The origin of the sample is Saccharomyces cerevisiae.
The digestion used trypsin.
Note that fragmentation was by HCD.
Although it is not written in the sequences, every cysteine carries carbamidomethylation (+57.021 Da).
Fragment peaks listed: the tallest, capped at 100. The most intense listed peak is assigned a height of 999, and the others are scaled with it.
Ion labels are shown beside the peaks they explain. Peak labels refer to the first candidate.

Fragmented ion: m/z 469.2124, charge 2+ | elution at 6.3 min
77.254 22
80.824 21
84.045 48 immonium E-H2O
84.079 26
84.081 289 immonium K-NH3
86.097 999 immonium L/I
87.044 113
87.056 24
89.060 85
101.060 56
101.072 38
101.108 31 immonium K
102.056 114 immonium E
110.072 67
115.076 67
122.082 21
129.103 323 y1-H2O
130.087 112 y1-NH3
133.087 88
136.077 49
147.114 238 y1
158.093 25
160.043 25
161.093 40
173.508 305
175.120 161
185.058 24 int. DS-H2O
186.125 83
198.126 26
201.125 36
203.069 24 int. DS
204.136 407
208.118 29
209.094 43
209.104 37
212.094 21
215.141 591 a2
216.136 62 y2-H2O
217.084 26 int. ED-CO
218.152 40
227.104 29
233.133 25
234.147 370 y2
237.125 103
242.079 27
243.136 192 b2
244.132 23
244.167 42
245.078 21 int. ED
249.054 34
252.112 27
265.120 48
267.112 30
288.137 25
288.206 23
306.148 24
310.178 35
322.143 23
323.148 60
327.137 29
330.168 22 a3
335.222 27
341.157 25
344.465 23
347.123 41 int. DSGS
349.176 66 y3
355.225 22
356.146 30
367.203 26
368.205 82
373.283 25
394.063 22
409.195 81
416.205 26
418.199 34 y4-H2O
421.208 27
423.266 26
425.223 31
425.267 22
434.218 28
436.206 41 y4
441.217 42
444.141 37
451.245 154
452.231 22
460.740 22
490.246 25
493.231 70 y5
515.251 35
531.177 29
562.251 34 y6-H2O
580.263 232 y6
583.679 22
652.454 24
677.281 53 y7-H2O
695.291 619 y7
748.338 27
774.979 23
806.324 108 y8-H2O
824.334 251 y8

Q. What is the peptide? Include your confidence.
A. LEDSGSDSK
Reliability: confident